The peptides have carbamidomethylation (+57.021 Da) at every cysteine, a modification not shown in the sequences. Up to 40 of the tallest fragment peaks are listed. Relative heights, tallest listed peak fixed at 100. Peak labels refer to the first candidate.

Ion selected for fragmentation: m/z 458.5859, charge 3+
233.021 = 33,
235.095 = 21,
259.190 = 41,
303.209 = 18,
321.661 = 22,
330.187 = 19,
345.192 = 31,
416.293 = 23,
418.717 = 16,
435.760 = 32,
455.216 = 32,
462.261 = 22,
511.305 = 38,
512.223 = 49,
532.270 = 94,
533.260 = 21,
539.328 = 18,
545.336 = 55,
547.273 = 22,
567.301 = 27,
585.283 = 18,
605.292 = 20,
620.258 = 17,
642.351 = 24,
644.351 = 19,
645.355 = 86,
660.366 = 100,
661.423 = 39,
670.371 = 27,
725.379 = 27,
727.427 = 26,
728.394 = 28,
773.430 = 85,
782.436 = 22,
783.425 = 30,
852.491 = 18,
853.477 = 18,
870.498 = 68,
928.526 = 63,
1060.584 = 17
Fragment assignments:
303.209 y2
416.293 y3
545.336 y4
660.366 y5
870.498 y7
435.760 y7²⁺
642.351 y5-H2O
852.491 y7-H2O
853.477 y7-NH3
Interpretation: ALDFGPIDELRK
Assignment confidence: 90%
Modified residues: none | Monoisotopic mass: 1372.7351 Da | Error: +0.6 ppm | Intensity explained: 26% | Backbone bonds with an ion: 5 of 11 | Source protein: Anaerobic dimethyl sulfoxide reductase chain B (dmsB, P18776) | Position in protein: 149-160 | Species: Escherichia coli | Precursor neutral mass: 1372.736 Da

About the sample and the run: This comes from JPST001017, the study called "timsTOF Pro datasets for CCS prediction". Taxonomy: Escherichia coli. Sample conditions: run type: fraction series; extract: tryptic digest, SCX StageTip fractionation; fraction: SCX fraction 1. Digestion enzyme: trypsin. Data acquired on timsTOF Pro.